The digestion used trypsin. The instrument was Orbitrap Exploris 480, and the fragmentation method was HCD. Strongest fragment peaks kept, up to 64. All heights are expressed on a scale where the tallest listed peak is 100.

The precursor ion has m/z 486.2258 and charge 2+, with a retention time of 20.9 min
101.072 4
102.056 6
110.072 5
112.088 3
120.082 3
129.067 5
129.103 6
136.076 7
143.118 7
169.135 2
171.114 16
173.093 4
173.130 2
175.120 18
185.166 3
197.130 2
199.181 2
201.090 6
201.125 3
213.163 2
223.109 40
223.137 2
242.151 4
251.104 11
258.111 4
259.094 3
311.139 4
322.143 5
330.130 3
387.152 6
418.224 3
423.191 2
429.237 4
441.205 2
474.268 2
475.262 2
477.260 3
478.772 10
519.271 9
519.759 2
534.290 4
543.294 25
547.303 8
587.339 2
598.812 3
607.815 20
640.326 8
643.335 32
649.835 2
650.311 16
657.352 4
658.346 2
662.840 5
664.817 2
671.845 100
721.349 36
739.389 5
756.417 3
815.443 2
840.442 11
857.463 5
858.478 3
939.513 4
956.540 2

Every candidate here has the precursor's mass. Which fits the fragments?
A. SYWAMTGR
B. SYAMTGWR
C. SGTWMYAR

Candidate B. b and y ions with a match: 3 for A, 7 for B and 1 for C.

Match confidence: 99%
What each peak is:
imm. R-NH3: 112.088
imm. Y: 136.076
y1: 175.120
a2: 223.109
b2: 251.104
b3: 322.143
y3: 418.224
y4: 519.271
y5: 650.311
y6: 721.349
Looks chimeric with: LGAEEVTVYYRR, 3+, precursor 485.93. Ions: b2 171.114, b3 242.151, y4 657.352, y5 756.417, y6 857.463, y7 956.540